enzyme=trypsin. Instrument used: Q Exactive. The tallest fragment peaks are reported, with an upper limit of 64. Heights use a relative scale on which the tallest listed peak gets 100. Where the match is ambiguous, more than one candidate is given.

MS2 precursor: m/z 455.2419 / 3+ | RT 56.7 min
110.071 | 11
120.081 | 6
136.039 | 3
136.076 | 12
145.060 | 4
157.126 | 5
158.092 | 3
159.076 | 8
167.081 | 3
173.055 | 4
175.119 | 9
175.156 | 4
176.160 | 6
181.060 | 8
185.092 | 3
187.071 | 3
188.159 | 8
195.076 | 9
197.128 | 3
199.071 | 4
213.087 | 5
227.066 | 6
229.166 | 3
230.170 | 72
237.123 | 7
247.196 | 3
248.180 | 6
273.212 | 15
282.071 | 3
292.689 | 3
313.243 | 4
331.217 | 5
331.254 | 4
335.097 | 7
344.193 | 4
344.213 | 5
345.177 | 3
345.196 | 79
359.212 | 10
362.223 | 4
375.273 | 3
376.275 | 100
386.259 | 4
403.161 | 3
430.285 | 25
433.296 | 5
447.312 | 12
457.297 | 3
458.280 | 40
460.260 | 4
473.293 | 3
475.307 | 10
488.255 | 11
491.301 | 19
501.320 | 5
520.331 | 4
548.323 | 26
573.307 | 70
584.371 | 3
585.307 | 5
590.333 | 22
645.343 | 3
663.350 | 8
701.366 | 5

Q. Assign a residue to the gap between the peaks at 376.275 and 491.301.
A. gap=115.026; residue=aspartate (D); residue mass=115.027

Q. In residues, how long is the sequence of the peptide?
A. Residues: 8.

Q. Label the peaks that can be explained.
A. y1 = 376.275 | y2 = 491.301 | y3 = 548.323 | y4 = 663.350 | b1 = 345.196 | b2 = 458.280 | b3 = 573.307 | b4 = 701.366 | y2-H2O = 473.293 | y4-H2O = 645.343 | a2 = 430.285 | int. DG-CO = 145.060 | int. DG = 173.055 | whole tag = 230.170

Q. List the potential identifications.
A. [+229.1629]-DLDQDGDK[+229.1629] - very high

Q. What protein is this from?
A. 45 kDa calcium-binding protein (SDF4, Q9BRK5), residues 244 to 251.